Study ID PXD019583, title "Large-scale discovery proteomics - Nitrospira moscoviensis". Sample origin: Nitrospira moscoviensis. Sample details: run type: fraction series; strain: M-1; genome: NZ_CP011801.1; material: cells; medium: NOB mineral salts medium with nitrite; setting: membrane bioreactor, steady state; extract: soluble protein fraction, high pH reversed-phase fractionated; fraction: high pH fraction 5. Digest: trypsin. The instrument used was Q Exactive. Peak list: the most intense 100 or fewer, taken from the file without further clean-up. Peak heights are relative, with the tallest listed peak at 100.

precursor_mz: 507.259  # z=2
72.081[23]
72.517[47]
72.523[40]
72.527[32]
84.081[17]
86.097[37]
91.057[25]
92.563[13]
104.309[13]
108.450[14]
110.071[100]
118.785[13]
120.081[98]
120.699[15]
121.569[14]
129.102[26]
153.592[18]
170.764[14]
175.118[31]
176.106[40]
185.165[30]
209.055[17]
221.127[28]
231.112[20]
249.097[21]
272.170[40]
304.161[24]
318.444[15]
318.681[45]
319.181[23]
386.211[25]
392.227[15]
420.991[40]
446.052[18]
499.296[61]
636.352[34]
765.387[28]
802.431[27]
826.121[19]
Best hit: FTEHLNPR
Estimated probability: 0.99
Mods: none
Share of listed intensity explained: 49%
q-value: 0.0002
Protein match: ADP/GDP-polyphosphate phosphotransferase (NITMOv2_3951, A0A0K2GHC4)
Position in protein: 136-143
Species: Nitrospira moscoviensis
Labelled peaks:
110.071,immonium H
120.081,immonium F
499.296,y(4)
318.681,y(5)^2
272.170,y(2)
86.097,immonium L/I
636.352,y(5)
175.118,y(1)
221.127,a(2)
765.387,y(6)
386.211,y(3)
319.181,y(5)^2 13C
231.112,b(2)-18